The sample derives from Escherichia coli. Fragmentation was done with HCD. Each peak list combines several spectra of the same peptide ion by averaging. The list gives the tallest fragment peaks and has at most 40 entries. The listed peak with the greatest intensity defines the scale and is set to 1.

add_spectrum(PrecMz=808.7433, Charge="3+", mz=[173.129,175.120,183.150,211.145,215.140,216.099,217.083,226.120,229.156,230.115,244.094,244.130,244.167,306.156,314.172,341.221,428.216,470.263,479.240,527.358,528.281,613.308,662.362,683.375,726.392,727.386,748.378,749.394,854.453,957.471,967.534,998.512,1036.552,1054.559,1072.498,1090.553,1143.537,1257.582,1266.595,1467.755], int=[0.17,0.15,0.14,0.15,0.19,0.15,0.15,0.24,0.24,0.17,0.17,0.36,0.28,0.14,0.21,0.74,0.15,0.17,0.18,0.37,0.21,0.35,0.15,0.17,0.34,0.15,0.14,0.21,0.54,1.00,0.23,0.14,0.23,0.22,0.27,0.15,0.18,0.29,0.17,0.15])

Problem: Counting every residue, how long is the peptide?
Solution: 22 amino acid residues.

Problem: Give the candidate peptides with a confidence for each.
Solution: {"GRNEGVLQLSLNADPQFDEPPK": 0.99}

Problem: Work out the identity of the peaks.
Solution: 957.471 [y8]; 341.221 [y3]; 854.453 [b8]; 613.308 [b6]; 726.392 [b7]; 1257.582 [y11]; 244.167 [y2]; 1072.498 [y9]; 226.120 [int. PQ]; 1036.552 [b10-H2O]; 967.534 [b9]; 1054.559 [b10]; 1143.537 [y10]; 479.240 [y8²⁺]; 244.094 [int. NE]; 470.263 [y4]; 1467.755 [b14]; 727.386 [b7 isotope]; 216.099 [int. NE-CO]

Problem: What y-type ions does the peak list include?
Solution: y2, y3, y4, y8, y9, y10 and y11.

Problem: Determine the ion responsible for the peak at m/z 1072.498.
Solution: It is y9 at m/z 1072.498: the last 9 residues (DPQFDEPPK), charge 1+.

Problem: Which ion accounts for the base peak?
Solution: The signal at m/z 957.471 corresponds to y8, namely the last 8 residues (PQFDEPPK), charge 1+.

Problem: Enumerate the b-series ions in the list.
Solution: b6, b7, b8, b9, b10 and b14.